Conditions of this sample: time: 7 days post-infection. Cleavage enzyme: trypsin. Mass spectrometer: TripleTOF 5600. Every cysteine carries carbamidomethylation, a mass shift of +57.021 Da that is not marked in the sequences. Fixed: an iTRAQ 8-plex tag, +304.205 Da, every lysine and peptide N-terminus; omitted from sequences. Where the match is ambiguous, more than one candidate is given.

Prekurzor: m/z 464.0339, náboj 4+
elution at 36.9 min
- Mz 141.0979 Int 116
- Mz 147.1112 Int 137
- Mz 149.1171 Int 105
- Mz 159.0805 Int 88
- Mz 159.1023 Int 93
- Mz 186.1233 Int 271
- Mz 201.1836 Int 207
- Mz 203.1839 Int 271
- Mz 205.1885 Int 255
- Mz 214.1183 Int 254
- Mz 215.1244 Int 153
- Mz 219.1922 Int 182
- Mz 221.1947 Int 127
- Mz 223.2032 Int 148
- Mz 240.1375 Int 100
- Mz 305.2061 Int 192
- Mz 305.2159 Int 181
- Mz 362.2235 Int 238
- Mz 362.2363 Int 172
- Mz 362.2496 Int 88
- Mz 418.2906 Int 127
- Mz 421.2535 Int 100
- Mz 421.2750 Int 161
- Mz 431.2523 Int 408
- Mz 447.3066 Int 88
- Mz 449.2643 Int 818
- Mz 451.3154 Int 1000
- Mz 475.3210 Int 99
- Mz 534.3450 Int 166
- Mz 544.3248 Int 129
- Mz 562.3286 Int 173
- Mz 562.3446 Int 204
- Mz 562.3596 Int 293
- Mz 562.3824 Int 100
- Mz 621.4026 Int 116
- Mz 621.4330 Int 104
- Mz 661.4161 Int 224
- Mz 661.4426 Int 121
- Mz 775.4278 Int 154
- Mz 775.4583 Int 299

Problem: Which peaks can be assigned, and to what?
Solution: 451.3154 [y1] | 362.2363 [b1] | 449.2643 [b2] | 562.3446 [b3] | 661.4161 [b4] | 775.4583 [b5] | 431.2523 [b2-H2O] | 421.2750 [a2] | 534.3450 [a3] | 186.1233 [int. VN-CO] | 214.1183 [int. VN]

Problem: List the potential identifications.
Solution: {"GSIVNVGSITGLK": "99%"}

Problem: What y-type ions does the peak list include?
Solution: y1.

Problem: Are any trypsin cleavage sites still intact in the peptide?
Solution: The peptide contains none.

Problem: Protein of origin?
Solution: 3-ketoacyl-[acyl-carrier-protein] reductase beta subunit (CBR4, A0ABI7WR85), residues 128 to 140.